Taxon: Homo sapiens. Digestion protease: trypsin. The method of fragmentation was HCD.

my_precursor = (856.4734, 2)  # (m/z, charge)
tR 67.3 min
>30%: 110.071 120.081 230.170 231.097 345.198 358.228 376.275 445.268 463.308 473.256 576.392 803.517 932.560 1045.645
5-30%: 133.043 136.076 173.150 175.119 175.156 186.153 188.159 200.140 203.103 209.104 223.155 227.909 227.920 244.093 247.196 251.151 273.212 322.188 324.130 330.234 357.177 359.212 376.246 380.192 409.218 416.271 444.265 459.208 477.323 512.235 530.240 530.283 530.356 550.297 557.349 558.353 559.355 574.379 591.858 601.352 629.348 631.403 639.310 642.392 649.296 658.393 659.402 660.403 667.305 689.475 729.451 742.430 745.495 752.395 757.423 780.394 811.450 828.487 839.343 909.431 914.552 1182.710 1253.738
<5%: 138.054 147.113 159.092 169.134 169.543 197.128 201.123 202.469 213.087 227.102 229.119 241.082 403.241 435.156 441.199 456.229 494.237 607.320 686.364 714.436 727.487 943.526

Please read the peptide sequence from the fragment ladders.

Since the precursor at m/z 856.4734 has charge 2+, its neutral mass is 1710.932 Da.

Here is the y series, read from the C-terminus and starting from water plus a proton (19.018):
y1 376.275: +357.257 = K(+229.16)
y2 463.308: +87.033 = S
y3 576.392: +113.084 = L/I
y4 689.475: +113.083 = L/I
y5 803.517: +114.042 = N
y6 932.560: +129.043 = E
y7 1045.645: +113.085 = L/I
y8 1182.710: +137.065 = H
y9 1253.738: +71.028 = A
From the final y ion to the whole peptide (MH+): 458.20 = an unread stretch

The b series is read from the N-terminus and starts from a proton (1.007):
b2 231.097: +230.090 = a gap that could be E + T, or M + V
b4 459.208: +228.111 = a gap that could be D + L/I, or E + V, or M + P
b5 530.240: +71.032 = A
b6 667.305: +137.065 = H
b7 780.394: +113.089 = L/I
b8 909.431: +129.037 = E

Partial sequence: [230.090][228.111]AHLENLLSK[TMT6plex]. Each L may be isoleucine.

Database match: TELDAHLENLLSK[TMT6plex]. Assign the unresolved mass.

230.090 = TE (calculated 230.090)
228.111 = LD (calculated 228.111)
Peptide mass: 1710.936 Da (calculated).

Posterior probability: 0.99
Fragment annotation:
110.071 imm H
230.170 whole tag
932.560 y6
463.308 y2
1045.645 y7
231.097 b2
803.517 y5
376.275 y1
576.392 y3
639.310 a6
667.305 b6
689.475 y4
1182.710 y8
203.103 a2
914.552 y6-18
780.394 b7
649.296 b6-18
459.208 b4
324.130 internal DAH
909.431 b8
591.858 y8^2
530.240 b5
752.395 a7
380.192 internal HLE
322.188 internal AHL
512.235 b9^2
357.177 internal LEN
1253.738 y9
441.199 b4-18
213.087 b2-18
494.237 internal HLEN